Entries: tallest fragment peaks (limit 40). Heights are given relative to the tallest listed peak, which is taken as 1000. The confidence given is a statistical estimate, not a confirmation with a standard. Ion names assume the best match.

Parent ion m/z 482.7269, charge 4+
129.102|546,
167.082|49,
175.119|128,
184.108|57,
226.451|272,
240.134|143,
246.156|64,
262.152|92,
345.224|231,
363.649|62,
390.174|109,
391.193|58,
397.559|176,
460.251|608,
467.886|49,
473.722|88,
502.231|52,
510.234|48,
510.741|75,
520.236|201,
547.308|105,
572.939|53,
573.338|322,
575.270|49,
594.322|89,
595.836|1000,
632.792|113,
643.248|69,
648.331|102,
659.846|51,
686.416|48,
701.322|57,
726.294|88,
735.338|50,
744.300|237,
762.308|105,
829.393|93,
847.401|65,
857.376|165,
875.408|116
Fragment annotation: y1 = 175.119, y2 = 262.152, y3 = 391.193, y4 = 520.236, y5 = 648.331, y10^2 = 632.792, y11^2 = 701.322, y11^3 = 467.886, b8^2 = 390.174, b10^2 = 510.741, b11^2 = 575.270, y4-H2O = 502.231, y8-NH3^2 = 510.234
Top hit: GTADVT[-18.0106]HDLQEMKEESR
Confidence: 40%
Close rivals: GT[-18.0106]ADVTHDLQEMKEESR, 30%; GTAD[-18.0106]VTHDLQEMKEESR, 15%; another sequence or form, 15%
Too few site-determining ions to place the modification firmly.
Organism: Homo sapiens | Precursor neutral mass: 1926.878 Da

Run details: The sample was sourced from Homo sapiens. The study develops injectable hydrogels from decellularized human placental extracellular matrix, with and without tannic acid crosslinking, for wound healing. Proteomics was used to characterise the protein content of the decellularized placental matrix; the runs form no compared groups. Experimental condition: material: decellularized placental extracellular matrix. Proteolysis was carried out with trypsin. Spectra from Orbitrap Exploris 480.